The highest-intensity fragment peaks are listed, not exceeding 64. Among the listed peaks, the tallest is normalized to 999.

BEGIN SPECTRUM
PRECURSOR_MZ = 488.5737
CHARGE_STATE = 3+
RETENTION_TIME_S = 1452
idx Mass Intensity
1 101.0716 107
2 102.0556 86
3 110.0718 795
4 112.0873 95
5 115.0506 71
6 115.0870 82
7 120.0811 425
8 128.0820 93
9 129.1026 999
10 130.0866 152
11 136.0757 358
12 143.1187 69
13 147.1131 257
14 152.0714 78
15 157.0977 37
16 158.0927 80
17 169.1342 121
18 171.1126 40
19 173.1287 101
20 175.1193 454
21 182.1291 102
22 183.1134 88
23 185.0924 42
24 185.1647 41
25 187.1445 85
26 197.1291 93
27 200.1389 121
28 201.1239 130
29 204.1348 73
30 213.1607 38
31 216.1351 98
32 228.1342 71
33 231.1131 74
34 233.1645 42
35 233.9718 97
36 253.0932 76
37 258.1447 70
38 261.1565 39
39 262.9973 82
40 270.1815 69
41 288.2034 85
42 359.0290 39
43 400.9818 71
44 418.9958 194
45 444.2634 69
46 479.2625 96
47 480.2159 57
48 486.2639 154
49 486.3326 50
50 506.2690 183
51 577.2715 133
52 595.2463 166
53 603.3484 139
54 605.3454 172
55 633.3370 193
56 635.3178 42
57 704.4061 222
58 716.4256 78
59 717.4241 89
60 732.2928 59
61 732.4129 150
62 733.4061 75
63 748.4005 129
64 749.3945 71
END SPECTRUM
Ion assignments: 102.0556 -> imm E, 110.0718 -> imm H, 112.0873 -> imm R-NH3, 120.0811 -> imm F, 158.0927 -> y1-NH3, 175.1193 -> y1, 480.2159 -> y3, 486.2639 -> b4, 595.2463 -> y4, 633.3370 -> b5, 704.4061 -> a6, 732.2928 -> y5, 732.4129 -> b6
Plausible peptides:
* RLESFVHDSW[Dioxidation]R (90%)
PTMs: dioxidation on W10
Calculated mass: 1462.6953 Da
Precursor mass error: +2.7 ppm
Share of listed intensity explained: 34%
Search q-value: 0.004
Protein match: Large ribosomal subunit protein uL30-like 1 (Rpl7l1, Q9D8M4)
Organism: Mus musculus
Measured neutral mass: 1462.699 Da
Order not shown by the fragments: R1-S4, S9-W10

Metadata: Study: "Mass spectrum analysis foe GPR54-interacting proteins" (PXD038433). Species: Mus musculus. Sample details: strain: RAW264.7; material: macrophage cell line whole-cell lysate; time: 20 minutes; extract: anti-Gpr54 immunoprecipitation, on-bead tryptic digest. Proteolytic enzyme: trypsin. Fragmentation was carried out by HCD, with Q Exactive as the instrument.